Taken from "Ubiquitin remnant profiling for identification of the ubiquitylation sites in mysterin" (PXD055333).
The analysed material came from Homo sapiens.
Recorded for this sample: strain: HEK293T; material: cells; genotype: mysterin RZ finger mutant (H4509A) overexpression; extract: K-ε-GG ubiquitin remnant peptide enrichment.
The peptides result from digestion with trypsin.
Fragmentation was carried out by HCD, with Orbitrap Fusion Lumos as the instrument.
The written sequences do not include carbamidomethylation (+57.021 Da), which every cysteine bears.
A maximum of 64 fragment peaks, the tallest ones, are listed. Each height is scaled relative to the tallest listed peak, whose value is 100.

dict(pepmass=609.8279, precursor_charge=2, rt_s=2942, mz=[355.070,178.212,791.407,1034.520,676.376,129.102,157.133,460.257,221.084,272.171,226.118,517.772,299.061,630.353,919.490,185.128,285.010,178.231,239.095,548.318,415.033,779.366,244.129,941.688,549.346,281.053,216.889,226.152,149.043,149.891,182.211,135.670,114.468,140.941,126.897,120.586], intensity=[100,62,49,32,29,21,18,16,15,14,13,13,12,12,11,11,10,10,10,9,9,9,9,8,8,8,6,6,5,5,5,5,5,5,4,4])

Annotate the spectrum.
272.171 y(2) | 548.318 y(4) | 676.376 y(5) | 791.407 y(6) | 919.490 y(7) | 460.257 y(7)++ | 1034.520 y(8) | 517.772 y(8)++ | 185.128 b(2) | 157.133 a(2)

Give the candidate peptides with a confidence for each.
ALDKDQYLPR
Estimated confidence: firm, 99%

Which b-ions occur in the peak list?
b2.

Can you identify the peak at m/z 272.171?
That peak, m/z 272.171, is y(2): the last 2 residues (PR), charge 1+.